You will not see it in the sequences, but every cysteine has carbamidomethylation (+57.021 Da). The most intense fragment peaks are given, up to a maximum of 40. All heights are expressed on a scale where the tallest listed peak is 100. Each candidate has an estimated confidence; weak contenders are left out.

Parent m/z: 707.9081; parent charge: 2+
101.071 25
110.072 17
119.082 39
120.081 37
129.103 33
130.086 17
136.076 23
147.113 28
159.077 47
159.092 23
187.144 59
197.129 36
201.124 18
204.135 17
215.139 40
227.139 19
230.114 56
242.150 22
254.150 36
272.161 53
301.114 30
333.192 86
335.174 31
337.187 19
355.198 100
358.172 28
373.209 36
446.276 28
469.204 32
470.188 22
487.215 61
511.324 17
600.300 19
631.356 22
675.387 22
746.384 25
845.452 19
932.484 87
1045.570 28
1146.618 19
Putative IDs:
1) TQQIGVIGLAVMGK: 90%
Modifications: none
Molecular formula: C62H111N17O18S
Calculated monoisotopic mass: 1413.8014 Da
Backbone bonds with an ion: 6 of 13
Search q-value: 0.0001
Order not shown by the fragments: T1-Q2, I4-I7, G8-V11
Fragment ions:
b2	230.11
y1-H2O	129.10
y3	335.17
b3	358.17
y1	147.11
Imm-Q	101.07
y7	675.39
y2	204.14
y1-NH3	130.09

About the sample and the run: The sample was prepared from Staphylococcus aureus. Protease for the digest: trypsin. Spectrometer: Q Exactive HF.